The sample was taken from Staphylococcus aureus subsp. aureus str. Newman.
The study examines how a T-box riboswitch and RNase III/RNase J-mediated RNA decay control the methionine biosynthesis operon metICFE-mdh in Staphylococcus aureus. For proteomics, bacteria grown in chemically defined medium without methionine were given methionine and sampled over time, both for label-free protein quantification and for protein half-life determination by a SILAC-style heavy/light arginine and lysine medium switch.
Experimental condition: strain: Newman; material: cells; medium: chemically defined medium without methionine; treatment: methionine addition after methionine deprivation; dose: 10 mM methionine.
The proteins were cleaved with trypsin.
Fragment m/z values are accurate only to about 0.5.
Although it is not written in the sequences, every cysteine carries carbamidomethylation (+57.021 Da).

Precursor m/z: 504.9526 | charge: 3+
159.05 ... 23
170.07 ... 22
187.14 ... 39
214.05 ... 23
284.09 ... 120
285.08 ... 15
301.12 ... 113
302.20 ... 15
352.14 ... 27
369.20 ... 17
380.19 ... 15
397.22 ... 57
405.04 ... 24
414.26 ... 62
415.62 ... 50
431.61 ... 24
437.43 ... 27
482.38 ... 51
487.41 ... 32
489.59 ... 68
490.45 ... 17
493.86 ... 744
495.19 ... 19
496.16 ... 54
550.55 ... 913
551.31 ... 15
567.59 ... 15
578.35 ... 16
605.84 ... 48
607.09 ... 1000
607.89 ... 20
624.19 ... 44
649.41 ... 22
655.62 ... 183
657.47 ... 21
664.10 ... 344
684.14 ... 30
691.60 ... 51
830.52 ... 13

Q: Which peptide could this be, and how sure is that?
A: WNIIRPPFNVTR
How sure: 0.99

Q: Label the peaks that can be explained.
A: 830.52 [y7], 493.86 [y8++], 550.55 [y9++], 607.09 [y10++], 664.10 [y11++], 301.12 [b2], 414.26 [b3], 284.09 [b2-NH3], 397.22 [b3-NH3]

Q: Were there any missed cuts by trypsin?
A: No missed sites.

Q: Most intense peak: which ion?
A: The m/z 607.09 peak is y10++, meaning the last 10 residues (IIRPPFNVTR), charge 2+.

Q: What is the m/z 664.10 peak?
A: The ion observed at m/z 664.10 is y11++. It represents the last 11 residues (NIIRPPFNVTR), charge 2+.

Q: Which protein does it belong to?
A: Histidinol-phosphate aminotransferase (hisC, A6QF32), residues 243 to 254.